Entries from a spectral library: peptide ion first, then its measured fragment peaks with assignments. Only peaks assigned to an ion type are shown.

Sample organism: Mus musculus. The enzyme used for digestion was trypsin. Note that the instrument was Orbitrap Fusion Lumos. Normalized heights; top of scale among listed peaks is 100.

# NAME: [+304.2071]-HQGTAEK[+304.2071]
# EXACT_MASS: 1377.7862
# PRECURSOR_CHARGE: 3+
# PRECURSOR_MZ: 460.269
110.071 = 63 <immonium H>
158.092 = 6 <internal QG-CO>
173.092 = 7 <internal TA>
186.087 = 6 <internal QG>
221.640 = 21 <b1++>
305.214 = 50 <cleaved tag>
414.278 = 55 <a1>
442.272 = 100 <b1>
451.319 = 60 <y1>
562.351 = 9 <y2-H2O>
570.331 = 37 <b2>
580.361 = 30 <y2>
610.325 = 11 <b3-NH3>
627.352 = 36 <b3>
651.398 = 19 <y3>
710.389 = 31 <b4-H2O>
728.399 = 6 <b4>
809.466 = 7 <y5>
Confidence: confident, 99%